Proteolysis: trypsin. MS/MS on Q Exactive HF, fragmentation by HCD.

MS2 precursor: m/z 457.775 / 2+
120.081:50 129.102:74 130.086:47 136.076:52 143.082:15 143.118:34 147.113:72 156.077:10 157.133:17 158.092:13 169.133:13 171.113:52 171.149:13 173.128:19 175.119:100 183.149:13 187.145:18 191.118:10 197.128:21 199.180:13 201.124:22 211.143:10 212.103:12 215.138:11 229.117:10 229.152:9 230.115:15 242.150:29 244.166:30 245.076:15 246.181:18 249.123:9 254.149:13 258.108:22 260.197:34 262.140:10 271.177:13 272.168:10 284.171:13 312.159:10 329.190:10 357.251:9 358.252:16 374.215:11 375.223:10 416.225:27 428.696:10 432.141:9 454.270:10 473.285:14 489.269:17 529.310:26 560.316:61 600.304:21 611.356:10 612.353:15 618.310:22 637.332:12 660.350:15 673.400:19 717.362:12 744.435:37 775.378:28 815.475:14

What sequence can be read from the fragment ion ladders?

The precursor is at m/z 457.775, its charge is 2+, and its neutral mass is 913.535 Da.

The y series is read from the C-terminus and starts from water plus a proton (19.018):
y1 175.119: +156.101 = R
y3 374.215: +199.096 = a gap consistent with A + Q
y4 473.285: +99.070 = V
y5 560.316: +87.031 = S
y6 673.400: +113.084 = L/I
y7 744.435: +71.035 = A
y8 815.475: +71.040 = A
From the last y ion to the whole peptide (MH+): 99.07 = V

b ladder (N-terminus first), start = proton (1.007):
b2 171.113: +170.106 = a gap consistent with A + V, or G + L/I
b3 242.150: +71.037 = A

From these steps alone: VAALSV(199.096 Da)R. Mass does not tell L from I, so L stands for either.

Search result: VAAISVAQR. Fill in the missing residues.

199.096 Da is AQ, whose residues add up to 199.096.
Total: 913.535 Da calculated, 913.535 Da from the precursor.

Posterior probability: 99%
Assignments: 175.119 [y1] | 560.316 [y5] | 171.113 [b2] | 744.435 [y7] | 143.118 [a2] | 242.150 [b3] | 673.400 [y6] | 815.475 [y8] | 473.285 [y4] | 158.092 [y1-NH3] | 374.215 [y3]